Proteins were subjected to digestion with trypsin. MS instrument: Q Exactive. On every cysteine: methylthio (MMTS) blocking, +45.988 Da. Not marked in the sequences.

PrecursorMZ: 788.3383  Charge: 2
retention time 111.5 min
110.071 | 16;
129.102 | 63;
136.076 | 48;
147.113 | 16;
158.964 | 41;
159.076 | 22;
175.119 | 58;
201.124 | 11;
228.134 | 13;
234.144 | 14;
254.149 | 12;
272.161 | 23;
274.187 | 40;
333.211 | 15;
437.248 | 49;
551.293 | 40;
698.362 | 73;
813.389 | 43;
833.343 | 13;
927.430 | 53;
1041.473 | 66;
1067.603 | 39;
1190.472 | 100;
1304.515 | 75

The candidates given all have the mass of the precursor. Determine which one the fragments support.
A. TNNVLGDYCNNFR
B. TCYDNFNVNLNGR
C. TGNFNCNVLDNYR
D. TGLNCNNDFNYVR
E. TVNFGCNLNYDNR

The peptide is TGLNCNNDFNYVR (D). Matched b and y fragment ions: 1 for A, 1 for B, 2 for C, 12 for D and 2 for E.

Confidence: 0.99
Identified fragments: immonium Y = 136.076, b2 = 159.076, y1 = 175.119, LN internal = 228.134, b3-H2O = 254.149, b3 = 272.161, y2 = 274.187, y3 = 437.248, y4 = 551.293, y5 = 698.362, y6 = 813.389, y7 = 927.430, y8 = 1041.473, y9 = 1190.472, y10 = 1304.515